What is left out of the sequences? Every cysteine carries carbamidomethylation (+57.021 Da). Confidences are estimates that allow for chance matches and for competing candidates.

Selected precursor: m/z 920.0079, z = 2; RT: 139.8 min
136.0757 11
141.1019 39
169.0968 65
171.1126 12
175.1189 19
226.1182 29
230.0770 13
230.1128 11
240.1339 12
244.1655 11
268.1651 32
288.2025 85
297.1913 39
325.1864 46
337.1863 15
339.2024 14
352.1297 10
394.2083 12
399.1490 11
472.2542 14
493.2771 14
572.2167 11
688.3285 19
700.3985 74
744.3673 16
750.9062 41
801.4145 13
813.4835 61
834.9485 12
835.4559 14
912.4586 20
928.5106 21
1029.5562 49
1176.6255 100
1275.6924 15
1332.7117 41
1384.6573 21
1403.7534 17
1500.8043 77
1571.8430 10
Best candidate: VAPAPAGVFTDIPISN[Deamidated]IR
Confidence: near certain
Molecular formula: C84H135N21O25
Theoretical neutral mass: 1837.9938 Da
Cleavages seen: 13 of 17
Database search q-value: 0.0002
Protein match: Dihydrolipoyllysine-residue acetyltransferase component of pyruvate dehydrogenase complex, mitochondrial (Dlat, Q8BMF4)
Taxon: Mus musculus
Annotated peaks: internal AP-CO 141.10 | internal AP 169.10 | b2 171.11 | y1 175.12 | internal PAG 226.12 | internal APA 240.13 | b3 268.17 | y2 288.20 | internal PAGV 325.19 | internal APAP 337.19 | b4 339.20 | internal PAPAG 394.21 | y4-H2O 472.25 | internal PAPAGV 493.28 | y6 700.40 | y14++ 750.91 | y7 813.48 | y16++ 834.95 | y16++ isotope 835.46 | y8 928.51 | y9 1029.56 | y10 1176.63 | y11 1275.69 | y12 1332.71 | y13 1403.75 | y14 1500.80 | y15 1571.84

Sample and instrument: Source species: Mus musculus. Digested with trypsin. The measurements used Q Exactive Plus as the mass spectrometer and HCD for fragmentation.